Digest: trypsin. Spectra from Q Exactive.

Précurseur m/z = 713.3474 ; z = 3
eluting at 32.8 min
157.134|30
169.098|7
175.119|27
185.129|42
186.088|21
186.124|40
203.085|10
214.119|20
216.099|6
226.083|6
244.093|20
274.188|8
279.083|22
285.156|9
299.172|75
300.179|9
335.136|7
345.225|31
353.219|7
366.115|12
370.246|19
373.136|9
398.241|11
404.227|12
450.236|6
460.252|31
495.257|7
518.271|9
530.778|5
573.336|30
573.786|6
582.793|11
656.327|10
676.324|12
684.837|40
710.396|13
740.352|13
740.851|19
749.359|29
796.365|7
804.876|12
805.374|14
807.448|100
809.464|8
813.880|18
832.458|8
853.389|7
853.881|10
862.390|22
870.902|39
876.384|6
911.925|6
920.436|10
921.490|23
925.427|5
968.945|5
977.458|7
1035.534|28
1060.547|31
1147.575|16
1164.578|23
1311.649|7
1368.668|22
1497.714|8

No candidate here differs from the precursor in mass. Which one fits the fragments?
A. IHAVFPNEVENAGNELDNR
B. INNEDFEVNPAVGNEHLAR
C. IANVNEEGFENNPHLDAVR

Choice C, IANVNEEGFENNPHLDAVR.

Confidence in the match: 0.99
Explained peaks: 157.13 a2, 175.12 y1, 185.13 b2, 186.09 int(AN), 186.12 int(NV-CO), 214.12 int(NV), 216.10 int(NE-CO), 226.08 int(NE-H2O), 244.09 int(NE), 274.19 y2, 285.16 int(ANV), 299.17 b3, 300.18 b3+i, 345.23 y3, 370.25 a4, 373.14 int(NEE), 398.24 b4, 404.23 y7^2, 460.25 y4, 495.26 b5-NH3, 518.27 y9^2, 573.34 y5, 573.79 y10-H2O^2, 582.79 y10^2, 656.33 y11^2, 676.32 y12-NH3^2, 684.84 y12^2, 710.40 y6, 740.35 y13-H2O^2, 740.85 y13-NH3^2, 749.36 y13^2, 804.88 y14-H2O^2, 805.37 y14-NH3^2, 807.45 y7, 813.88 y14^2, 862.39 y15-NH3^2, 870.90 y15^2, 911.93 y16-NH3^2, 920.44 y16^2, 921.49 y8, 968.95 y17-NH3^2, 977.46 y17^2, 1035.53 y9, 1164.58 y10, 1311.65 y11, 1368.67 y12, 1497.71 y13